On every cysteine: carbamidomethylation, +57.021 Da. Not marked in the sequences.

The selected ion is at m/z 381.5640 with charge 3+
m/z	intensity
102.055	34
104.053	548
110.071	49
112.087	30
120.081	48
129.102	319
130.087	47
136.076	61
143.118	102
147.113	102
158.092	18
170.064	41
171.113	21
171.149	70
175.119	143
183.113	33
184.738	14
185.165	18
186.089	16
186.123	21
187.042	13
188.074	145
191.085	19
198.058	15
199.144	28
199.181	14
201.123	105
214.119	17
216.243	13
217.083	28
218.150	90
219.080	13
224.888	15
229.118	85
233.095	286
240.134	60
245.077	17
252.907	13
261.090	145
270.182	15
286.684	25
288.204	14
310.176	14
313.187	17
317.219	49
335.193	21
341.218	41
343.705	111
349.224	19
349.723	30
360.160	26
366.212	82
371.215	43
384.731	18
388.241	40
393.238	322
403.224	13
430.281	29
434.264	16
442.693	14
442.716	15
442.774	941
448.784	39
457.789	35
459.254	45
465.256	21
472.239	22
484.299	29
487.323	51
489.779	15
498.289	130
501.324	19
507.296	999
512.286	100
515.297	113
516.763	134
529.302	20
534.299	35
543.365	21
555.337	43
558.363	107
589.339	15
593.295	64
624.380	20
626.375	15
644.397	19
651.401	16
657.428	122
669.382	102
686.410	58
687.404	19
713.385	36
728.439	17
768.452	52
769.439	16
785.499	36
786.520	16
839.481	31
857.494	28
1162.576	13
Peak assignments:
| m/z | ion |
|---|---|
| 147.113 | y1 +K |
| 218.150 | y2 +A |
| 317.219 | y3 +V |
| 487.323 | y5 +GI |
| 558.363 | y6 +A |
| 657.428 | y7 +V |
| 457.789 | y9(2+) +EK |
| 515.297 | y10(2+) +D |
| 229.118 | b2 +ID |
| 713.385 | b7 |
| 129.102 | y1-18 |
| 130.087 | y1-17 |
| 448.784 | y9-18(2+) |
| 201.123 | a2 |
| 102.055 | imm(E) |
Hits:
1. IDEKVAGIVAK - high
Elemental formula: C51H91N13O16; Precursor error: -0.4 ppm; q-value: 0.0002; Protein's organism: Bacteroides intestinalis; Measured neutral mass: 1141.670 Da; Stretches of unproven order: E3-K4
Probably mixed in: MEVVNALGRR/3 at m/z 382.21, with y1 175.119, b2 261.090, b3 360.160, y3 388.241, y4 501.324, y6 686.410

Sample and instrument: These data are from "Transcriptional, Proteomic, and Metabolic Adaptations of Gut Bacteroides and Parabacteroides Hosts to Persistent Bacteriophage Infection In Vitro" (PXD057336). Protein cleavage by trypsin. The instrument in this experiment was Orbitrap Exploris 480; ions were fragmented by HCD.